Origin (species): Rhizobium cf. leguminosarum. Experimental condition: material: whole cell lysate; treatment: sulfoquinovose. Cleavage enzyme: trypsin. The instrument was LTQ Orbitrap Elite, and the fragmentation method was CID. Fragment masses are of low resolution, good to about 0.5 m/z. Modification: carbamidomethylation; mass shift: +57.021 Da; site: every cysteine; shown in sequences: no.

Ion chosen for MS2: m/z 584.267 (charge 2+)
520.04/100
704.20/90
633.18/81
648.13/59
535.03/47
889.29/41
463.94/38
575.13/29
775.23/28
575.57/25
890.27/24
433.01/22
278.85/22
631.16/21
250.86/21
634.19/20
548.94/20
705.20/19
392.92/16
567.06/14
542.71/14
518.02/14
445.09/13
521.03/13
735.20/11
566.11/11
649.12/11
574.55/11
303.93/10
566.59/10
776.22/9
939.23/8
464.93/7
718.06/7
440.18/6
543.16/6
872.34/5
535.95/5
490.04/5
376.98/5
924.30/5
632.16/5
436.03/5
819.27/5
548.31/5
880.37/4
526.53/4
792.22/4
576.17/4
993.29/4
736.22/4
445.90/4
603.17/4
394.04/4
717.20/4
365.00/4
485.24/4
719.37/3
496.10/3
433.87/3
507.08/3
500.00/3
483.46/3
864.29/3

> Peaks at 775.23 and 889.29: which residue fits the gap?
The gap equals 114.06 and corresponds to asparagine (N), which has a residue mass of 114.04.

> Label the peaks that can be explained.
303.93 (y2 +ER), 433.01 (y3 +E), 520.04 (y4 +S), 633.18 (y5 +L), 704.20 (y6 +A), 775.23 (y7 +A), 889.29 (y8 +N), 445.09 (y8^2+), 278.85 (b2 +DY), 392.92 (b3 +N), 463.94 (b4 +A), 535.03 (b5 +A), 648.13 (b6 +L), 735.20 (b7 +S), 864.29 (b8 +E), 993.29 (b9 +E), 872.34 (y8-NH3), 518.02 (b5-NH3), 631.16 (b6-NH3), 717.20 (b7-H2O), 718.06 (b7-NH3), 250.86 (a2), 365.00 (a3), 436.03 (a4), 507.08 (a5), 575.13 (precursor-H2O^2+), 394.04 (b3 isotope), 433.87 (y3 isotope), 464.93 (b4 isotope), 521.03 (y4 isotope), 535.95 (b5 isotope), 632.16 (b6-NH3 isotope), 634.19 (y5 isotope), 649.12 (b6 isotope), 705.20 (y6 isotope), 736.22 (b7 isotope), 776.22 (y7 isotope), 890.27 (y8 isotope)

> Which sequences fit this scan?
DYNAALSEER
Probability: 0.99

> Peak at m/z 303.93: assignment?
mz=303.93; ion=y2; description=the last 2 residues (ER), charge 1+

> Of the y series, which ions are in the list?
y2, y3, y4, y5, y6, y7 and y8.

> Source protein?
Protein HflC (A4U53_29525, A0A179BHJ8, Rhizobium leguminosarum), residues 136 to 145; number of other genes with the same peptide: 15.

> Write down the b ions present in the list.
b2, b3, b4, b5, b6, b7, b8 and b9.